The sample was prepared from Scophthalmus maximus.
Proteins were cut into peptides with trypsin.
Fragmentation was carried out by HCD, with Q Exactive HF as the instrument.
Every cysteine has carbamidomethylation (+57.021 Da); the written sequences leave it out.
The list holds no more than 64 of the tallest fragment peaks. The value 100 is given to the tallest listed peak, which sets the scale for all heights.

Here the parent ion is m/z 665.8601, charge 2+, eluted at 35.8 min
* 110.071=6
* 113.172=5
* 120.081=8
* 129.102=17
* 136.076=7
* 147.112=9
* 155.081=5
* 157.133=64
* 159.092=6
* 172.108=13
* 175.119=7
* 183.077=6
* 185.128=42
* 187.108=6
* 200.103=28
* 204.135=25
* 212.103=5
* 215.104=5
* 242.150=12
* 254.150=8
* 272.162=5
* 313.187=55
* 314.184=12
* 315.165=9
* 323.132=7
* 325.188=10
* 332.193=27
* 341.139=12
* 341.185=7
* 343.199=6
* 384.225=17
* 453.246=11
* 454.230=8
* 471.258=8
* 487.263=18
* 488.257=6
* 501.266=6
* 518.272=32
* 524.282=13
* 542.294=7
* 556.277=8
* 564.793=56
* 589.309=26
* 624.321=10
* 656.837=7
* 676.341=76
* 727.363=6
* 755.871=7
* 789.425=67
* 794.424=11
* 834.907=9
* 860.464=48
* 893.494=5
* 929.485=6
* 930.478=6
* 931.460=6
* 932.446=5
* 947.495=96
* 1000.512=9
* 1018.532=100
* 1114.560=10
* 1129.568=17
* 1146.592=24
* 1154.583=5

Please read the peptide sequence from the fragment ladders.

With m/z 665.8601 and charge 2+, the precursor has a neutral mass of 1329.706 Da.

In the y series, reading runs from the C-terminus and begins at water plus a proton (19.018):
y1 147.112: +128.094 = K
y2 204.135: +57.023 = G
y3 332.193: +128.058 = Q
y4 518.272: +186.079 = W
y5 589.309: +71.037 = A
y6 676.341: +87.032 = S
y7 789.425: +113.084 = L/I
y8 860.464: +71.039 = A
y9 947.495: +87.031 = S
y10 1018.532: +71.037 = A
y11 1146.592: +128.060 = Q
How far from the last y ion to MH+? 184.12 = maybe A + L/I; order not shown

Take a proton (1.007) as the start and read the b series from the N-terminus:
b2 185.128: +184.121 = maybe A + L/I; order not shown
b3 313.187: +128.059 = Q
b4 384.225: +71.038 = A
b5 471.258: +87.033 = S
b6 542.294: +71.036 = A

Together the steps give (184.121 Da)QASALSAWQGK, with each open stretch written as its mass. Any L could be I.

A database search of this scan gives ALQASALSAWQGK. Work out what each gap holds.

184.121 = AL (calculated 184.121)
Whole peptide: calculated 1329.704 Da, measured 1329.706.

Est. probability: 99%
Fragment annotation:
y10 1018.53
y9 947.50
y6 676.34
y7 789.43
a2 157.13
y11-H2O²⁺ 564.79
b3 313.19
y8 860.46
b2 185.13
y4 518.27
int. QA 200.10
y3 332.19
y5 589.31
y2 204.14
y11 1146.59
y11-NH3 1129.57
b4 384.23
y1-H2O 129.10
b6-H2O 524.28
int. QA-CO 172.11
int. LQ 242.15
y3-H2O 314.18
b5-H2O 453.25
y3-NH3 315.17
y1 147.11
b5 471.26
int. SAL-H2O 254.15
b5-NH3 454.23
b6 542.29
y2-NH3 187.11
y9-H2O 929.49
W immonium 159.09
int. ASAL 343.20
int. SAL 272.16
Likely also present: VDLGTGGELTCVAVHPGGTR [z=3] - y1 175.12, b2 215.10, y5 487.26, y6 624.32, y8 794.42, y9 893.49